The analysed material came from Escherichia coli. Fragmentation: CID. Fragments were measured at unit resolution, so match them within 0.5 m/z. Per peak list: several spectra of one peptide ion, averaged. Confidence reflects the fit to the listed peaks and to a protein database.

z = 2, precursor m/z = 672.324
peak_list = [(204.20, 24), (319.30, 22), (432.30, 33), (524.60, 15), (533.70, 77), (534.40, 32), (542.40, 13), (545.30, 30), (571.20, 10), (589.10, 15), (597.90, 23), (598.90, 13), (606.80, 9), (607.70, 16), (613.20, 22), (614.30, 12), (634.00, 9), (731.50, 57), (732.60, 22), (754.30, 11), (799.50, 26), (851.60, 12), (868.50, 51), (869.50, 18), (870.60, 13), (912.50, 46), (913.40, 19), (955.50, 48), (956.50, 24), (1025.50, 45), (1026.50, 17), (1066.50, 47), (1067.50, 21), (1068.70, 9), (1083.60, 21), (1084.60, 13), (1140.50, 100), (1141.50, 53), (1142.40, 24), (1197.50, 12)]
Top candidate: MEQSHWLLDGK - 99%
Mods: none; Molecular formula: C59H90N16O18S; Explained intensity: 70%
Labelled peaks: 204.20 y2, 319.30 y3, 432.30 y4, 545.30 y5, 731.50 y6, 868.50 y7, 955.50 y8, 1083.60 y9, 542.40 y9++, 606.80 y10++, 613.20 b5, 799.50 b6, 912.50 b7, 1025.50 b8, 1140.50 b9, 1197.50 b10, 597.90 y10-H2O++, 614.30 b5 isotope, 732.60 y6 isotope, 869.50 y7 isotope, 913.40 b7 isotope, 956.50 y8 isotope, 1026.50 b8 isotope, 1084.60 y9 isotope, 1141.50 b9 isotope